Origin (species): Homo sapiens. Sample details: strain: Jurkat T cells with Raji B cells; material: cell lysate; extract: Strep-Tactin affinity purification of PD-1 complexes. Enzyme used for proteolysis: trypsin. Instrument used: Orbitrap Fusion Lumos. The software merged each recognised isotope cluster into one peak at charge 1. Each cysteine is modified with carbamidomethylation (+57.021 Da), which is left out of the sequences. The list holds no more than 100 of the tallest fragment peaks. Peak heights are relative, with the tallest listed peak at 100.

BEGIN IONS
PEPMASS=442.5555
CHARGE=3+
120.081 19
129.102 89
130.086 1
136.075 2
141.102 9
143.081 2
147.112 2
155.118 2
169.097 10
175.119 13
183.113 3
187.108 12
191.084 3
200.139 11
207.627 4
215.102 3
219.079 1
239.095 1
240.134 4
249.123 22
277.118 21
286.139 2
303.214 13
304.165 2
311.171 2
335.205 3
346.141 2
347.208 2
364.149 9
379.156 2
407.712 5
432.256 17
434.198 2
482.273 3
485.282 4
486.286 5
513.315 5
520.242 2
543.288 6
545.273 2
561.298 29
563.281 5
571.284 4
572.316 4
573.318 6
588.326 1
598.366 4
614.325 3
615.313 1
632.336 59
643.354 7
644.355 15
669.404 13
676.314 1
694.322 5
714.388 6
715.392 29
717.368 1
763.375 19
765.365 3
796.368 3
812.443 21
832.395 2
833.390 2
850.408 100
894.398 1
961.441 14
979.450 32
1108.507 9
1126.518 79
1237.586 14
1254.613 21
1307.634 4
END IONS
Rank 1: AKFESMAEEKR
Estimated confidence: 99%
Elemental formula: C56H92N16O19S; Error: +0.1 ppm; Share of listed intensity explained: 65%; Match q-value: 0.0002; From protein: Hematopoietic lineage cell-specific protein (HCLS1, P14317); Organism: Homo sapiens; Residues the ladder does not order: none
Annotated peaks: 120.08 (imm(F)); 175.12 (y1); 183.11 (b2-NH3); 191.08 (int SM-CO); 200.14 (b2); 207.63 (y3-H2O^2); 219.08 (int SM); 249.12 (int FE-CO); 277.12 (int FE); 303.21 (y2); 346.14 (int FES-H2O); 347.21 (b3); 364.15 (int FES); 432.26 (y3); 543.29 (y4-H2O); 545.27 (b5-H2O); 561.30 (y4); 563.28 (b5); 614.33 (y5-H2O); 615.31 (y5-NH3); 632.34 (y5); 676.31 (b6-H2O); 694.32 (b6); 763.38 (y6); 765.37 (b7); 832.40 (y7-H2O); 850.41 (y7); 894.40 (b8); 961.44 (y8-H2O); 979.45 (y8); 1108.51 (y9-H2O); 1126.52 (y9); 1237.59 (y10-NH3); 1254.61 (y10)